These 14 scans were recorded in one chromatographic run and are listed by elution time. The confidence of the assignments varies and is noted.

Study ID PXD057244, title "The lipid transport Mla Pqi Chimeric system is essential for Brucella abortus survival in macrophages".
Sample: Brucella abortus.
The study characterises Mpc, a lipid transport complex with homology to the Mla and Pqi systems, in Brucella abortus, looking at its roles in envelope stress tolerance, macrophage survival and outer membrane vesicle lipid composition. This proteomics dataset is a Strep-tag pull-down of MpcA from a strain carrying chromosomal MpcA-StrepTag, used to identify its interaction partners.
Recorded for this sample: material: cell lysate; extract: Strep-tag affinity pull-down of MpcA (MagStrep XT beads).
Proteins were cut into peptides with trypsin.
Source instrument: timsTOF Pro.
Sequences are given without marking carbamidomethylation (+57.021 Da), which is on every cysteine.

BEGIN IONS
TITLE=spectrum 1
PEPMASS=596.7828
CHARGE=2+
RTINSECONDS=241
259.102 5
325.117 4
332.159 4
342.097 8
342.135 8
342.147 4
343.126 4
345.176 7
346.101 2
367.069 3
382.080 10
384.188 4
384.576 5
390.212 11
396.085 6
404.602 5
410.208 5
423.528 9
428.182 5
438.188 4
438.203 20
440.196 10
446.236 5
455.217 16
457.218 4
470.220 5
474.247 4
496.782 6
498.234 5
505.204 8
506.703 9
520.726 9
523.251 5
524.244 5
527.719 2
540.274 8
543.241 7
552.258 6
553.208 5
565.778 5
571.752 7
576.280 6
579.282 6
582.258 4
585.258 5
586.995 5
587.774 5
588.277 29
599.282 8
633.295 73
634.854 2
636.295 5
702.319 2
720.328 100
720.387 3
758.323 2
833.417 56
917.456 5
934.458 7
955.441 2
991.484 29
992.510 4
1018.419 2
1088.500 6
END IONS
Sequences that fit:
#1 NSGTLSGGESQR, very high
Molecular formula: C45H77N17O21
From protein: UvrABC system protein A (uvrA, P0C0Z2)
Marked peaks: 259.10 -> b3, 342.14 -> b4-H2O, 343.13 -> b4-NH3, 390.21 -> y3, 455.22 -> b5-H2O, 543.24 -> b6-NH3, 576.28 -> y5, 587.77 -> precursor-H2O++, 588.28 -> precursor-NH3++, 599.28 -> b7-H2O, 633.30 -> y6, 702.32 -> y7-H2O, 720.33 -> y7, 833.42 -> y8, 934.46 -> y9, 991.48 -> y10

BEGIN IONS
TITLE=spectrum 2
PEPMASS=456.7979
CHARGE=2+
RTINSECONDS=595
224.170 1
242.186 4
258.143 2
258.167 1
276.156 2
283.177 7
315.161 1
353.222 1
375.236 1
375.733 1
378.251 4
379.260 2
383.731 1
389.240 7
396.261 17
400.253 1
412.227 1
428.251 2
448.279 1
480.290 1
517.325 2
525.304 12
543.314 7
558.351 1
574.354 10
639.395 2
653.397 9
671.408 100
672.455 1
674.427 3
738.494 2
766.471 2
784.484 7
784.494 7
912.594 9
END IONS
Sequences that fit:
#1 KLPGKLEK, very high
Molecular formula: C42H77N11O11
From protein: Superoxide dismutase (BruAb1_0588, Q57EG8)
Marked peaks: 242.19 -> b2, 258.14 -> y2-H2O, 276.16 -> y2, 283.18 -> internal-PGK, 375.24 -> b7-NH3++, 378.25 -> b4-H2O, 389.24 -> y3, 396.26 -> b4, 428.25 -> internal-GKLE, 448.28 -> precursor-NH3++, 525.30 -> internal-PGKLE, 574.35 -> y5, 653.40 -> y6-H2O, 671.41 -> y6, 766.47 -> b7, 784.49 -> y7

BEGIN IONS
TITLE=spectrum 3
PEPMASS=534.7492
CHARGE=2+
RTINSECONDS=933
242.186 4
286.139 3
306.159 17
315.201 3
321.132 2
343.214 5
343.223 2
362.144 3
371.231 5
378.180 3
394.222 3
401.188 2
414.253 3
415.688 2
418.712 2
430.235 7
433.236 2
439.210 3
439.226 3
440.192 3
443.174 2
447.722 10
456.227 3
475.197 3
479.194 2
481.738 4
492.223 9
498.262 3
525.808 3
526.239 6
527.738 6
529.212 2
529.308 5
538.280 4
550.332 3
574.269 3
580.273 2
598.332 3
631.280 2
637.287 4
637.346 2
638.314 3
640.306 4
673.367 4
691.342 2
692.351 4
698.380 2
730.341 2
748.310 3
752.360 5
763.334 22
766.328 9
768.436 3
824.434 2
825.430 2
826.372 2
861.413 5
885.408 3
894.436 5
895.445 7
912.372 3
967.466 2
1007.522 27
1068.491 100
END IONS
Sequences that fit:
#1 RGYDVGDMR, high
Molecular formula: C43H69N15O15S
From protein: Antifreeze protein, type I (BAB2_0047, Q2YIF2)
Marked peaks: 306.16 -> y2, 475.20 -> b4-NH3, 492.22 -> b4, 526.24 -> precursor-NH3++, 574.27 -> b5-NH3, 631.28 -> b6-NH3, 763.33 -> b7, 912.37 -> y8, 1068.49 -> precursor

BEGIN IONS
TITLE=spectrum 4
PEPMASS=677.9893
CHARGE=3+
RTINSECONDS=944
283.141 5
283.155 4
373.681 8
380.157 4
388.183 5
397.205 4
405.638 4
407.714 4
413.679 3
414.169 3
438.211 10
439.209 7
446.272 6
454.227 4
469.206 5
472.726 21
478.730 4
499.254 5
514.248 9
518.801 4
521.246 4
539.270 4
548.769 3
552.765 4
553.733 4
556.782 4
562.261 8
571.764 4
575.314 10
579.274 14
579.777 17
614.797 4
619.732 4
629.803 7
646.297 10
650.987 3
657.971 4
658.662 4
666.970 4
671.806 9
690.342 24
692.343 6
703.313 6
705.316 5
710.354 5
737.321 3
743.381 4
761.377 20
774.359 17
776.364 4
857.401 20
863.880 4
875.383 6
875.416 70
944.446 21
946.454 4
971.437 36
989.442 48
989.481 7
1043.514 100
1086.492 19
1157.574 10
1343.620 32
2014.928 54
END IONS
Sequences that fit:
#1 NREVM(ox)GATNPANADEGTIR, very high
Molecular formula: C80H134N28O32S
From protein: Nucleoside diphosphate kinase (ndk, Q57E46)
Marked peaks: 283.14 -> internal-NPA, 438.21 -> b8++, 446.27 -> y4, 469.21 -> internal-PANAD, 499.25 -> b4, 575.31 -> y5, 579.27 -> b11++, 579.78 -> b11++ iso1, 629.80 -> y12++, 646.30 -> b5, 671.81 -> b13++, 690.34 -> y6, 703.31 -> b6, 710.35 -> b7-CH4SO, 743.38 -> y7-H2O, 761.38 -> y7, 774.36 -> b7, 857.40 -> b8-H2O, 863.88 -> b17-H2O++, 875.42 -> b8, 946.45 -> y9, 971.44 -> b9-H2O, 989.44 -> b9, 1043.51 -> y10, 1086.49 -> b10, 1157.57 -> y11

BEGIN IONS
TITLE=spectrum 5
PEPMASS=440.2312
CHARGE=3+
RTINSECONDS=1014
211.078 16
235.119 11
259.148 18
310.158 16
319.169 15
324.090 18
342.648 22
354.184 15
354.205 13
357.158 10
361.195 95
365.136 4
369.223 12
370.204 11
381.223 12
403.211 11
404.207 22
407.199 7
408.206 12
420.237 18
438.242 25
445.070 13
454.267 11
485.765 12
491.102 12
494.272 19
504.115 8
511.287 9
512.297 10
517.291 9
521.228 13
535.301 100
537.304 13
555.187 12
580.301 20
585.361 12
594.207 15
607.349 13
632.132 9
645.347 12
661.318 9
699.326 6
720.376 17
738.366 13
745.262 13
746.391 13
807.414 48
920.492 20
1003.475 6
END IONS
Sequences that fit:
#1 DSPVLSGGAPGPHK, high
Molecular formula: C57H91N17O19
From protein: cysteine synthase (BAB1_1968, Q2YLV2)
Marked peaks: 381.22 -> y3, 404.21 -> y9++, 420.24 -> y4-H2O, 438.24 -> y4, 454.27 -> internal-PVLSG, 511.29 -> internal-PVLSGG, 535.30 -> y5, 720.38 -> y8, 807.41 -> y9, 920.49 -> y10

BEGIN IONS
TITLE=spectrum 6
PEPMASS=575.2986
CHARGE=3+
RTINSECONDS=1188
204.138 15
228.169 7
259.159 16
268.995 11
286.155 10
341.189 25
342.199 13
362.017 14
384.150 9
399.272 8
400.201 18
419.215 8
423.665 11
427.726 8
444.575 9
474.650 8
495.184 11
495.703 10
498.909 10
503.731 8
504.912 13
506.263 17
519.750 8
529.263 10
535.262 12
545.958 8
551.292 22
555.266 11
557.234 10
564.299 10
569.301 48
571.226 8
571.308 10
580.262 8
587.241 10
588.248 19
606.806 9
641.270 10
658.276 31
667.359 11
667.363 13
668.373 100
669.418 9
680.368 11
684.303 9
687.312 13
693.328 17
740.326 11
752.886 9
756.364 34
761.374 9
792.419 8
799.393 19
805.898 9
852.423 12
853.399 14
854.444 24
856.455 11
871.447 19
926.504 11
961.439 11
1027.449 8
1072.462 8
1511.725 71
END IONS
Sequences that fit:
#1 IVKGDNGDAWVEVHGK, very high
Molecular formula: C76H118N22O24
From protein: Chaperone protein DnaK (dnaK, Q57AD7)
Marked peaks: 204.14 -> y2, 228.17 -> internal-VK, 286.16 -> internal-WV, 341.19 -> y3, 400.20 -> b8++, 419.22 -> y7-NH3++, 427.73 -> y7++, 519.75 -> b10-H2O++, 551.29 -> y5-H2O, 569.30 -> y5, 668.37 -> y6, 756.36 -> y14++, 799.39 -> b8, 805.90 -> y15++, 852.42 -> b9-H2O, 853.40 -> b9-NH3, 854.44 -> y7, 1511.73 -> y14

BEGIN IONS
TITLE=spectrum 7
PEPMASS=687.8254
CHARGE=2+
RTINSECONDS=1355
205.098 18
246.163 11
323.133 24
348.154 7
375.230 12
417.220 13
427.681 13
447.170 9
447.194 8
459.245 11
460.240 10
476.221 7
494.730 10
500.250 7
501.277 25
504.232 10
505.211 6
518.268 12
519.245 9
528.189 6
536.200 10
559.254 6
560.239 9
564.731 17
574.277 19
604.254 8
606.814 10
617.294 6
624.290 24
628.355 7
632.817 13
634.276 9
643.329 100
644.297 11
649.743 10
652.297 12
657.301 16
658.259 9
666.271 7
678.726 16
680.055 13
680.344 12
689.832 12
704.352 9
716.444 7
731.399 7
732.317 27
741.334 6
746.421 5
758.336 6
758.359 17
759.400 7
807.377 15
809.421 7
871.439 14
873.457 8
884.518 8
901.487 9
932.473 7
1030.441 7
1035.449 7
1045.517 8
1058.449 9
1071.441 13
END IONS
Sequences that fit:
#1 AGPDYIDPAYHR, high
Molecular formula: C62H87N17O19
From protein: Hydrogenobyrinate a,c-diamide synthase (cobB, Q57CK2)
Marked peaks: 323.13 -> b4-H2O, 617.29 -> b6, 643.33 -> y5, 652.30 -> y11++, 732.32 -> b7, 741.33 -> y6-NH3, 758.36 -> y6, 871.44 -> y7

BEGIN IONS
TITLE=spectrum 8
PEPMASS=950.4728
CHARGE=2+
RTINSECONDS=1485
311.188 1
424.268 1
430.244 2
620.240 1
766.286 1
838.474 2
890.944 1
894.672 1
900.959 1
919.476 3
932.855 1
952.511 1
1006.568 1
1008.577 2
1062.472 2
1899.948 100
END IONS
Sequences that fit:
#1 SFESGEEKPAPPTIPGRT, high
Molecular formula: C83H130N22O29
From protein: Uncharacterized protein (BruAb1_0339, Q57F45)
Marked peaks: 430.24 -> y4, 766.29 -> b7, 838.47 -> y8, 890.94 -> b17++, 1006.57 -> y10, 1062.47 -> b10, 1899.95 -> precursor

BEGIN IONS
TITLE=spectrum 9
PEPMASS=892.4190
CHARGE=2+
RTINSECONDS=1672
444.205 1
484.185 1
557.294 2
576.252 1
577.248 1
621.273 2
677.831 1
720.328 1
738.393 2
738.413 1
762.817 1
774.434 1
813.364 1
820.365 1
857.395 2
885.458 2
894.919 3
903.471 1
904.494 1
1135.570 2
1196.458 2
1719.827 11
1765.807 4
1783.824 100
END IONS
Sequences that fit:
#1 APFDM(ox)ATMEADKEAIK, high
Molecular formula: C76H122N18O27S2
From protein: Outer membrane protein assembly factor BamA (bamA, Q57CY5)
Marked peaks: 762.82 -> b14++, 774.43 -> y7, 885.46 -> y8-H2O, 903.47 -> y8, 1135.57 -> y10, 1196.46 -> b11, 1783.82 -> precursor

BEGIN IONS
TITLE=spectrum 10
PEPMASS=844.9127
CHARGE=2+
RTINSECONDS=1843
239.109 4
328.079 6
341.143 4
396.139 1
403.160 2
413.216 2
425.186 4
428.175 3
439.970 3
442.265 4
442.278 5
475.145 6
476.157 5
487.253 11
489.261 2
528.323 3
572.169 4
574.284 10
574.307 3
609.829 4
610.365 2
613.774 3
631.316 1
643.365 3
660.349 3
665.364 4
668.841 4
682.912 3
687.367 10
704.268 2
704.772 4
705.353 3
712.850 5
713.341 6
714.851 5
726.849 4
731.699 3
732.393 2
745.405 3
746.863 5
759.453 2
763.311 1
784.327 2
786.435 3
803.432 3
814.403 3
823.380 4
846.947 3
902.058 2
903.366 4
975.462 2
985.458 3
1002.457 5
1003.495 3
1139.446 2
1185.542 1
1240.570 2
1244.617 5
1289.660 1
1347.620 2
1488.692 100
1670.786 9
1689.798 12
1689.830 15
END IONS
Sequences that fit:
#1 VTPM(ox)DDDLVISPADGK, high
Molecular formula: C71H117N17O28S
From protein: Phosphatidylserine decarboxylase proenzyme (psd, Q57ES4)
Marked peaks: 487.25 -> y5, 574.28 -> y6, 687.37 -> y7, 786.44 -> y8, 903.37 -> b8, 1002.46 -> b9, 1244.62 -> y12, 1488.69 -> y14

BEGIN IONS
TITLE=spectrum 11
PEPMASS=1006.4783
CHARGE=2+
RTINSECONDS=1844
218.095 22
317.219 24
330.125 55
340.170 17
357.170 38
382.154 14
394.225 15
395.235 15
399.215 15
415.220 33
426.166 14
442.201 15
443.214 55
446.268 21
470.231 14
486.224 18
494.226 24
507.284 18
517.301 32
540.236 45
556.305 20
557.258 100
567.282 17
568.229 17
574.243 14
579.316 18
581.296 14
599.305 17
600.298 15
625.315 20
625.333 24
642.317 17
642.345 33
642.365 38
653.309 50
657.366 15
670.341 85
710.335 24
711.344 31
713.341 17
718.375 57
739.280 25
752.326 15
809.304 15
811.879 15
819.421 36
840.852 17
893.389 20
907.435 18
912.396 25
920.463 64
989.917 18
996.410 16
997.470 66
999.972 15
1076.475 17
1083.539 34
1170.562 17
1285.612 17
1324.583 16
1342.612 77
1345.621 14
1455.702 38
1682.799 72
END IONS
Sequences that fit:
#1 AEELNLGDSYTTNSAEAVK, very high
Molecular formula: C84H134N22O35
From protein: prephenate dehydrogenase (tyrC, Q57AR6)
Marked peaks: 317.22 -> y3, 330.13 -> b3, 415.22 -> a4, 443.21 -> b4, 446.27 -> y4, 517.30 -> y5, 540.24 -> b5-NH3, 557.26 -> b5, 642.35 -> a6, 653.31 -> b6-NH3, 670.34 -> b6, 710.34 -> b7-NH3, 718.38 -> y7, 819.42 -> y8, 912.40 -> b9-NH3, 920.46 -> y9, 997.47 -> precursor-H2O++, 1083.54 -> y10, 1170.56 -> y11, 1285.61 -> y12, 1324.58 -> y13-H2O, 1342.61 -> y13, 1455.70 -> y14, 1682.80 -> y16

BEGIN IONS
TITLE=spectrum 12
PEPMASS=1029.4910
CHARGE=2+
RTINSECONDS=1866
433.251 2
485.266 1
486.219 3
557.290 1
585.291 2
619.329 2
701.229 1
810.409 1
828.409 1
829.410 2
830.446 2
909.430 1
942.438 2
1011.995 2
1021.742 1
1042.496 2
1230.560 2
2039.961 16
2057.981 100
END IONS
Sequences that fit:
#1 QIDEVSGVSTTGHEWDGIK, low
Marked peaks: 486.22 -> b4, 557.29 -> a5, 585.29 -> b5, 828.41 -> b8, 1042.50 -> y9, 2057.98 -> precursor

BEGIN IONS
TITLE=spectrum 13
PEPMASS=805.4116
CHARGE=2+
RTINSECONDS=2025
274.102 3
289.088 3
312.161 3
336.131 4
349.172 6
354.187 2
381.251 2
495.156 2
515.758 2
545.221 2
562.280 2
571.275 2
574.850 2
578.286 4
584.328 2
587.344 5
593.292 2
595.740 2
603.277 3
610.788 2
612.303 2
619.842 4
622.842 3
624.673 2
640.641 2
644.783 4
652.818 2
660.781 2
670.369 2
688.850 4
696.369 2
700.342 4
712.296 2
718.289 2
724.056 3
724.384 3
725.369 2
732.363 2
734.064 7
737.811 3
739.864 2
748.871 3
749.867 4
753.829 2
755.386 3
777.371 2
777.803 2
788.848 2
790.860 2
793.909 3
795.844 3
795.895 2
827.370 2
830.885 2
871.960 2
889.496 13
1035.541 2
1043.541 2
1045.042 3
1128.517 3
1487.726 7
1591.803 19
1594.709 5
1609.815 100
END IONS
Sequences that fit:
#1 LPLGTEYDKMIDSK, high
Molecular formula: C71H116N16O24S
From protein: Probable cytosol aminopeptidase (pepA, Q57E51)
Marked peaks: 349.17 -> y3, 381.25 -> b4, 593.29 -> y5, 688.85 -> b12++, 700.34 -> y12++, 732.36 -> b13++, 739.86 -> y13-H2O++, 748.87 -> y13++, 1128.52 -> y9, 1609.82 -> precursor

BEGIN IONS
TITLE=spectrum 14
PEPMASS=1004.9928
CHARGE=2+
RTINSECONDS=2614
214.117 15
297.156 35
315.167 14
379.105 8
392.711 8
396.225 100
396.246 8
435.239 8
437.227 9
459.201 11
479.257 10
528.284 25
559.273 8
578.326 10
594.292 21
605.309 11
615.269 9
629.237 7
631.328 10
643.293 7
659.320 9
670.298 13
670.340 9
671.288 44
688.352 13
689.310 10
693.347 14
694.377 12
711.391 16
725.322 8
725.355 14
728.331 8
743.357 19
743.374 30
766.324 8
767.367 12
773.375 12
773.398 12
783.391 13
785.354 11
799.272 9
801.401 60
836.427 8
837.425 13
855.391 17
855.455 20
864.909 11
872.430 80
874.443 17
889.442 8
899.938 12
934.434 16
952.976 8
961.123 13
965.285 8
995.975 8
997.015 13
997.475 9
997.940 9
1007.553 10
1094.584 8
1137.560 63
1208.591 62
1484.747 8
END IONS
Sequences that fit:
#1 NVTVNCIAPGFIESAMTGK, high
Molecular formula: C86H141N23O28S2
From protein: 3-oxoacyl-[acyl-carrier-protein] reductase (fabG, Q57EQ9)
Marked peaks: 214.12 -> b2, 297.16 -> b3-H2O, 315.17 -> b3, 396.23 -> b4-H2O, 459.20 -> internal-NCIA, 528.28 -> b5, 594.29 -> y6, 670.30 -> b6-H2O, 671.29 -> b6-NH3, 773.40 -> a7, 783.39 -> b7-H2O, 801.40 -> b7, 836.43 -> y8, 855.39 -> b8-NH3, 872.43 -> b8, 889.44 -> y17-H2O++, 995.98 -> precursor-H2O++, 1137.56 -> y11, 1208.59 -> y12, 1484.75 -> b14-H2O